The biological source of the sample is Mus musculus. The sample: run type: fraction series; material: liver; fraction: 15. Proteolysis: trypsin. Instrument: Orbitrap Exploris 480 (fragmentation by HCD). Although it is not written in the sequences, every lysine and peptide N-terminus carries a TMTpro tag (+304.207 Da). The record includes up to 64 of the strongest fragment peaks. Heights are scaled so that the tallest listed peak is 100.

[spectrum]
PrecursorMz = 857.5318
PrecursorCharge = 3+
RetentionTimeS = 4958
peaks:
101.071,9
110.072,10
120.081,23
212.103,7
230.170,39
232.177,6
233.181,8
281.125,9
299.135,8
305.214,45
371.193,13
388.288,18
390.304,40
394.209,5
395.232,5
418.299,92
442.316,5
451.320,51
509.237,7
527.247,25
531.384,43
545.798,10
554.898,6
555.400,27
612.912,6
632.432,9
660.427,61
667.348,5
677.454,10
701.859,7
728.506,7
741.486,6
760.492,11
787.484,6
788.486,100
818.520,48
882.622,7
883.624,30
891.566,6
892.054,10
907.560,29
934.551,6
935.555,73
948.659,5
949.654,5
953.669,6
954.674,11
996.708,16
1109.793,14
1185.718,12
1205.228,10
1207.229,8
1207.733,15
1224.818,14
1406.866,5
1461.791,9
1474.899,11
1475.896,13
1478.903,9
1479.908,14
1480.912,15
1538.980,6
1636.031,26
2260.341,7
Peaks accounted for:
  451.320 y1
  883.624 y2
  442.316 y2++
  996.708 y3
  1109.793 y4
  555.400 y4++
  1224.818 y5
  612.912 y5++
  741.486 y8++
  1538.980 y9
  1636.031 y10
  818.520 y10++
  892.054 y11++
  418.299 b1
  531.384 b2
  660.427 b3
  788.486 b4
  935.555 b5
  1461.791 b11
  390.304 a1
  632.432 a3
  760.492 a4
  907.560 a5
  212.103 internal PGG
  299.135 internal PGGS
  371.193 internal LEQ
  527.247 internal PGGSID
  101.071 imm Q
  120.081 imm F
  305.214 cleaved tag
Peptide candidates: {"ILEQFPGGSIDLLKK": "99%"}
PTMs: only the fixed ones | Chemical formula: C101[13C]21H203N21[15N]6O31 | Error: +2.8 ppm | Matched intensity: 72% | Bonds covered: 12 of 14 | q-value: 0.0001 | Source protein: Ethylmalonyl-CoA decarboxylase (Echdc1, Q9D9V3) | Taxon: Mus musculus | Neutral mass: 2569.574 Da | Order not fixed by the main ion series: G8-I10